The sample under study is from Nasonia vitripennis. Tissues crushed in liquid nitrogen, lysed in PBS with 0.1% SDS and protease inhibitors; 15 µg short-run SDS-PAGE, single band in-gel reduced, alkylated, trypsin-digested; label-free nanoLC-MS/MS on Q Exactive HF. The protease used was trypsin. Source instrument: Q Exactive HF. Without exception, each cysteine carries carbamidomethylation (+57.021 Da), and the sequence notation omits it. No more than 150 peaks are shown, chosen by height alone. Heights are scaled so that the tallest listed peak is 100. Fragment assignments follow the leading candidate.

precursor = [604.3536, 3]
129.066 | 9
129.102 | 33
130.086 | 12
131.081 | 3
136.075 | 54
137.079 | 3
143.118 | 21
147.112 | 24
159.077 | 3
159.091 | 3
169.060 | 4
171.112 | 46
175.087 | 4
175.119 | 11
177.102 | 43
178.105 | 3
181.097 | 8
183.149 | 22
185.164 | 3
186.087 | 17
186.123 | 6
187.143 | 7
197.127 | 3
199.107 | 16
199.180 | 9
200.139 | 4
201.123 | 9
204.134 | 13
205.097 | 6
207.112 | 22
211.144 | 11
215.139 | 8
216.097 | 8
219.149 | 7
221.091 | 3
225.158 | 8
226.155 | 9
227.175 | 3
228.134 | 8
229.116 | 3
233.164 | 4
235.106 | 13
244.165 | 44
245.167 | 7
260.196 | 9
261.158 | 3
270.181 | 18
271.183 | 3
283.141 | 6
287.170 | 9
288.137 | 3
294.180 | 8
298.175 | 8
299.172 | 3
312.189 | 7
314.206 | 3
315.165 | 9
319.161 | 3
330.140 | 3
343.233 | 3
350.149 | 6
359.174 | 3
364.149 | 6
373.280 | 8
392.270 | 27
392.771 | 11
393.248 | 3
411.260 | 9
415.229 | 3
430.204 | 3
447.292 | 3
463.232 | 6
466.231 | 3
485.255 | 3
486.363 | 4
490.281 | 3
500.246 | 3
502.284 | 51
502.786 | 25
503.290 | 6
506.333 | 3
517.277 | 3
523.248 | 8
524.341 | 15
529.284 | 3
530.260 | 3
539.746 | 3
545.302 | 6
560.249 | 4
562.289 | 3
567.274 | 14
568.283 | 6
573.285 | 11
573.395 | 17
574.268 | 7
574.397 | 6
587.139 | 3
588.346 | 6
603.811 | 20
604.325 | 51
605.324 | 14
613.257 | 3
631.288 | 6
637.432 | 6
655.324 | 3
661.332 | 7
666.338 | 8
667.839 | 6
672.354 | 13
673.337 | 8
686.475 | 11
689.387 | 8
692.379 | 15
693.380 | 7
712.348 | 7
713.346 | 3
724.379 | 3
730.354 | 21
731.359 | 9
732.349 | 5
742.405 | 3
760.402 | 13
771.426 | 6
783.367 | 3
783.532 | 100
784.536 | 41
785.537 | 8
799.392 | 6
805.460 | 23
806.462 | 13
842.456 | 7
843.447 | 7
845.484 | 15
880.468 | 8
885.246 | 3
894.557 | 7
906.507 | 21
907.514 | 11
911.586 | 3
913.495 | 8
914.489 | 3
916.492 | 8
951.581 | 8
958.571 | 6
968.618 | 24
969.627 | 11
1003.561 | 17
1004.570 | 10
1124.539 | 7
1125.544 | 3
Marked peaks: y(1) (147.112); y(2) (260.196); y(3) (373.280); y(3)^2 (187.143); y(4) (486.363); y(5) (573.395); y(6) (686.475); y(7) (783.532); y(7)^2 (392.270); y(8) (911.586); y(9) (968.618); b(2) (171.112); b(3) (270.181); b(6) (529.284); b(8) (673.337); b(9) (730.354); y(1)-H2O (129.102); y(1)-NH3 (130.086); y(8)-NH3 (894.557); y(8)-H2O^2 (447.292); y(9)-NH3 (951.581); b(8)-H2O (655.324); b(9)-H2O (712.348); a(2) (143.118); int. GAS (216.097); int. GGI (228.134); int. GQP (283.141); int. VMG (288.137); int. PLS (298.175); int. IGQ (299.172); int. LSL (314.206); int. SGGI (315.165); int. AVMG (359.174); int. PLSL (411.260); int. PLSLL (524.341); b(3)+i (271.183); y(7)^2+i (392.771); y(5)+i (574.397); b(9)-H2O+i (713.346); b(9)+i (731.359); y(7)+i (784.536); y(7)+2i (785.537); y(9)+i (969.627)
Best match: VAVMGASGGIGQPLSLLLK (0.99)
Chemical formula: C81H143N21O23S | Precursor mass error: +0.2 ppm | Bond coverage: 14 of 18 | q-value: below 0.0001 | Protein match: Malate dehydrogenase (A0A7M7Q803) | Taxon: Nasonia vitripennis | Order not shown by the fragments: V1-A2, M4-A6, S7-G8